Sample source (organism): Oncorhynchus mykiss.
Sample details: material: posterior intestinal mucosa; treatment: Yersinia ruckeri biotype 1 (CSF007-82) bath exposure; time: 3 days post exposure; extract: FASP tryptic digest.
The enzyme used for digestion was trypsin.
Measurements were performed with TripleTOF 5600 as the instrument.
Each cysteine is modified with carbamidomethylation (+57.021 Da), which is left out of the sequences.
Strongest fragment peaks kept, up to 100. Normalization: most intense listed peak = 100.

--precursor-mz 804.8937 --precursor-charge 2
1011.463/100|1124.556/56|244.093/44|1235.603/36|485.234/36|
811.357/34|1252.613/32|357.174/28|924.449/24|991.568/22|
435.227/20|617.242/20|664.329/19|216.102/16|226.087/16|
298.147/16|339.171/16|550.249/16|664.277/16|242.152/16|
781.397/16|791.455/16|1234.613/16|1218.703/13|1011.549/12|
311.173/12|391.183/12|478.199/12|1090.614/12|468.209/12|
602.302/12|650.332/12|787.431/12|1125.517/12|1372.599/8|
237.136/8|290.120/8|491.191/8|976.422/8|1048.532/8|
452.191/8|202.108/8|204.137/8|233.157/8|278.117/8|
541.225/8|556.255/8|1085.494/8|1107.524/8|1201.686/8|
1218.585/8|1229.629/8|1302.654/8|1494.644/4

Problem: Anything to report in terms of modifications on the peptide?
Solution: The answer is no.

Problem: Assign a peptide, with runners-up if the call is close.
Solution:
#1 NELQLSLFNDGSSGK, 99%

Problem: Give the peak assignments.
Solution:
  204.137 y2
  216.102 a2
  226.087 b2-H2O
  242.152 int. LQ
  244.093 b2
  339.171 b3-H2O
  357.174 b3
  435.227 y5
  468.209 b4-NH3
  485.234 b4
  550.249 y6
  664.277 y7
  781.397 b7-NH3
  811.357 y8
  924.449 y9
  1011.463 y10
  1107.524 y11-NH3
  1124.556 y11
  1234.613 y12-H2O
  1235.603 y12-NH3
  1252.613 y12

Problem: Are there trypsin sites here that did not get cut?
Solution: None.

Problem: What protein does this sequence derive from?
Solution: Phosphoacetylglucosamine mutase (pgm3, A0A060VPT7), residues 231 to 245.

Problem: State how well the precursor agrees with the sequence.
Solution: Theory gives m/z 804.8968; the error is then -3.9 ppm.

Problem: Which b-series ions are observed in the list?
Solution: b2, b3 and b4.